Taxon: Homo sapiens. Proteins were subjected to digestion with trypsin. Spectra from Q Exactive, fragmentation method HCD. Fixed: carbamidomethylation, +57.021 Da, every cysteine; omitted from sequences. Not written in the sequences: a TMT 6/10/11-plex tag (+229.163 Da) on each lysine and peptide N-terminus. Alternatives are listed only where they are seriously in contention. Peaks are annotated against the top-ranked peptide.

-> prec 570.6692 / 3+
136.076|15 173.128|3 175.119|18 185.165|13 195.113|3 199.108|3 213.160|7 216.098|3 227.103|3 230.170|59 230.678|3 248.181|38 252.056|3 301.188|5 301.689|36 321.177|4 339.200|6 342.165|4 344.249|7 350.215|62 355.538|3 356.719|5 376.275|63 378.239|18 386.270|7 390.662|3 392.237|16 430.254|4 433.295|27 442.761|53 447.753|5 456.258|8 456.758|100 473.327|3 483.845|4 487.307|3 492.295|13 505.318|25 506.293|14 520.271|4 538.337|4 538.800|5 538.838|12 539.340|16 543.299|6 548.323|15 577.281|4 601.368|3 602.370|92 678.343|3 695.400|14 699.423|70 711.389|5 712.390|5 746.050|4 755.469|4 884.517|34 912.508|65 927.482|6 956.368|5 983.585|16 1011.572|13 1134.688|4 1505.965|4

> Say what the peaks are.
376.275 y1 +K
505.318 y2 +E
602.370 y3 +P
301.689 y3²⁺
699.423 y4 +P
350.215 y4²⁺
386.270 b1 +R
356.719 b5²⁺
392.237 b6²⁺ +A
912.508 b7 +E
456.758 b7²⁺
1011.572 b8 +V
506.293 b8²⁺
487.307 y2-H2O
695.400 b5-NH3
447.753 b7-H2O²⁺
884.517 a7
983.585 a8
195.113 int PP
199.108 int PE-CO
227.103 int PE
230.170 tag ion

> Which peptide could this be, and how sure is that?
RPGTAAEVPPEK
Confidence in the match: 0.99

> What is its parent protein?
Adipocyte enhancer-binding protein 1 (AEBP1, Q8IUX7), residues 78 to 89.

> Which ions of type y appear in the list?
y1, y2, y3 and y4.

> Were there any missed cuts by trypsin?
It has none.